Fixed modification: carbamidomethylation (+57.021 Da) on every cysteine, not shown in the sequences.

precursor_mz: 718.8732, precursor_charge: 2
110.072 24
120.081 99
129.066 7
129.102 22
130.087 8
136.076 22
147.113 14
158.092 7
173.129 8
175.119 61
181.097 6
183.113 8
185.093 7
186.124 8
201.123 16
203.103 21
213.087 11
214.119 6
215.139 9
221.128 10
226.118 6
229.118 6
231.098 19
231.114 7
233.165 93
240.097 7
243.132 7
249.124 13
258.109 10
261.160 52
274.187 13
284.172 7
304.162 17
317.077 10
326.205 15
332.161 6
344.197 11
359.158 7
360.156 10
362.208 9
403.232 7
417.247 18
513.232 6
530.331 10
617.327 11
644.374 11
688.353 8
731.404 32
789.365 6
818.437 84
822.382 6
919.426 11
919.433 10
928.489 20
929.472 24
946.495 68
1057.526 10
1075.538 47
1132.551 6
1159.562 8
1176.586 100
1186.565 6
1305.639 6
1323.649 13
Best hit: IFTEQSSNLLER (high, 99%)
Molecular formula: C62H101N17O22
Calculated monoisotopic mass: 1435.7307 Da
Matched intensity: 75%
Bond coverage: 11 of 11
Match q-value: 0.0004
Order taken from the database: none
Annotation:
120.081 imm(F)
158.092 y1-NH3
175.119 y1
203.103 internal-TE-CO
213.087 internal-TE-H2O
215.139 internal-LE-CO
221.128 internal-FT-CO
231.098 internal-TE
231.114 internal-FT-H2O
233.165 a2
240.097 internal-EQ-H2O
243.132 internal-LE
249.124 internal-FT
258.109 internal-EQ
261.160 b2
304.162 y2
344.197 b3-H2O
359.158 internal-TEQ
362.208 b3
417.247 y3
530.331 y4
644.374 y5
731.404 y6
818.437 y7
928.489 y8-H2O
929.472 y8-NH3
946.495 y8
1057.526 y9-H2O
1075.538 y9
1159.562 y10-NH3
1176.586 y10
1305.639 y11-H2O
1323.649 y11

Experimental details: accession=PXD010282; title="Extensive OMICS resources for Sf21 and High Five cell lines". The study covers Spodoptera frugiperda and Trichoplusia ni. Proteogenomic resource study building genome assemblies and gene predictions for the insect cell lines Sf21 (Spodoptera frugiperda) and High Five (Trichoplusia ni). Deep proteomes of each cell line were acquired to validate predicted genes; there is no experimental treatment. Conditions of this sample: strain: Sf21; material: cells; extract: tryptic peptides, high pH reversed-phase prefractionated; method: MaxQuant Andromeda peak list, HCD FTMS. The digest was prepared with trypsin. Fragments with a clear isotope pattern were recalculated as singly charged ions.